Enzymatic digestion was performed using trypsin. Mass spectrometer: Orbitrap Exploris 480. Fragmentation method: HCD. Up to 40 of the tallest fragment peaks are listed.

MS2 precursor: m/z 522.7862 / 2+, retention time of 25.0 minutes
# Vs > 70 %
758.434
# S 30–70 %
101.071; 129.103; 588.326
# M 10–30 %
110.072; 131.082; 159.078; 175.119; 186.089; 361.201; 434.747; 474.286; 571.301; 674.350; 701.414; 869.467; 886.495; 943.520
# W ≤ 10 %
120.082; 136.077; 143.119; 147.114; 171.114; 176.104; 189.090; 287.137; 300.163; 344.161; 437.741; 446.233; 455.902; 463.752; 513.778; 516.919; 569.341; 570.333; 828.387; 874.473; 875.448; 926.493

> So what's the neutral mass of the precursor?
Neutral mass: 1043.558 Da; formula: (m/z − 1.00728) × 2.

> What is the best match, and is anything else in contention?
TGQGLNLWR
Confidence: very high

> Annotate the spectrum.
758.434 = y6, 588.326 = y4, 101.071 = imm Q, 701.414 = y5, 175.119 = y1, 159.078 = b2, 474.286 = y3, 361.201 = y2, 186.089 = int(GQ), 886.495 = y7, 869.467 = y7-NH3, 943.520 = y8, 571.301 = y4-NH3, 131.082 = a2, 143.119 = int(GL-CO), 513.778 = precursor-H2O++, 926.493 = y8-NH3, 171.114 = int(GL), 344.161 = b4, 463.752 = y8-NH3++, 287.137 = b3

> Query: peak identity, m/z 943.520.
m/z 943.520 is due to y8, that is, the last 8 residues (GQGLNLWR), charge 1+.

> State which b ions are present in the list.
b2, b3 and b4.

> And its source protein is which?
Competence protein A (DEACI_1541, A0A8S0W3E8), residues 295 to 303.